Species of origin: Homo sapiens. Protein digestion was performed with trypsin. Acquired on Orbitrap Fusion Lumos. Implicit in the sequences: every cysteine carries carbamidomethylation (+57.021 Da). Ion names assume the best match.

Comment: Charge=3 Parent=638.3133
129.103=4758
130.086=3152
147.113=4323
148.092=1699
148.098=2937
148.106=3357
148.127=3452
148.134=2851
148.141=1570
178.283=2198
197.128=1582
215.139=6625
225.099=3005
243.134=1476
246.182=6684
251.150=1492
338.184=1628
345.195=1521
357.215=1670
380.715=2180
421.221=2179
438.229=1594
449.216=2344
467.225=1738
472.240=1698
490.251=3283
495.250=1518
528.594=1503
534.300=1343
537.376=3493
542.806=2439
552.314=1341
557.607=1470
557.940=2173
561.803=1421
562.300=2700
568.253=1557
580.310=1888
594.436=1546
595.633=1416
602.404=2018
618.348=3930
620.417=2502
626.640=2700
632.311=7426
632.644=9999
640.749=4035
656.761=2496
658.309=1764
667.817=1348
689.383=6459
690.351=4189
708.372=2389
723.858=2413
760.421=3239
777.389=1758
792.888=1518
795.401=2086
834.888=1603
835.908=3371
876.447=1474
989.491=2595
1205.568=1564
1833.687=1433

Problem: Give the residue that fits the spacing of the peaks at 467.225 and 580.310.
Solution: The residue mass of leucine or isoleucine (L/I) is 113.084, which matches the gap of 113.085.

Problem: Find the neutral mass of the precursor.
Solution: The m/z less the proton mass (1.00728), all multiplied by 3, is 1911.918 Da.

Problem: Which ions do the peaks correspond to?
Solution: 147.113: y(1)+ +K, 246.182: y(2)+ +V, 490.251: y(4)+ +DE, 618.348: y(5)+ +K, 689.383: y(6)+ +A, 345.195: y(6)++, 760.421: y(7)+ +A, 380.715: y(7)++, 438.229: y(8)++ +D, 989.491: y(9)+ +N, 495.250: y(9)++, 1205.568: y(11)+ +SE, 723.858: y(13)++ +LQ, 528.594: y(14)+++ +H, 835.908: y(15)++ +S, 557.607: y(15)+++, 243.134: b(2)+ +EL, 467.225: b(4)+ +SH, 580.310: b(5)+ +L, 708.372: b(6)+ +Q, 795.401: b(7)+ +S, 129.103: y(1)-H2O+, 130.086: y(1)-NH3+, 357.215: y(3)-H2O+, 472.240: y(4)-H2O+, 658.309: y(12)-H2O++, 449.216: b(4)-H2O+, 562.300: b(5)-H2O+, 777.389: b(7)-H2O+, 568.253: b(10)-H2O++, 215.139: a(2)+, 552.314: a(5)+, 632.311: precursor-H2O+++, 632.644: precursor-NH3+++, 225.099: int. SH, 251.150: int. HL, 338.184: int. LSH, 557.940: y(15)+++ iso1

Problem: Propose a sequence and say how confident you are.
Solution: ELSHLQSENDAAKDEVK, 0.99